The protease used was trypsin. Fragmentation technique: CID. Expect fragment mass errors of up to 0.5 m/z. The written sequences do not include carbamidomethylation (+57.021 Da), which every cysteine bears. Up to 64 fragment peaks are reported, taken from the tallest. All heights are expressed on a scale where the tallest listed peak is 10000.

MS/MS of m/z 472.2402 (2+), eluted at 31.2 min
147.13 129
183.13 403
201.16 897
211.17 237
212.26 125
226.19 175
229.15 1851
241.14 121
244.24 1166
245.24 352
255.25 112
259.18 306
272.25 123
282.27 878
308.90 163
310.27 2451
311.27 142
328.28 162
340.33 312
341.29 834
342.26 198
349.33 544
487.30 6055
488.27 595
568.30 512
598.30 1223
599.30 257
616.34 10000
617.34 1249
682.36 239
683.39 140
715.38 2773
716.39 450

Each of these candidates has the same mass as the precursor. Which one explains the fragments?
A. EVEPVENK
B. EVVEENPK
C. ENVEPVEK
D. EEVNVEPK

B; EVVEENPK.

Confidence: 0.99
Peak assignments:
147.13 y1+
201.16 a2+
211.17 b2-H2O+
229.15 b2+
244.24 y2+
310.27 b3-H2O+
340.33 y3-H2O+
341.29 y3-NH3+
349.33 y6-H2O++
487.30 y4+
488.27 y4+ iso1
568.30 b5-H2O+
598.30 y5-H2O+
616.34 y5+
617.34 y5+ iso1
682.36 b6-H2O+
715.38 y6+
716.39 y6+ iso1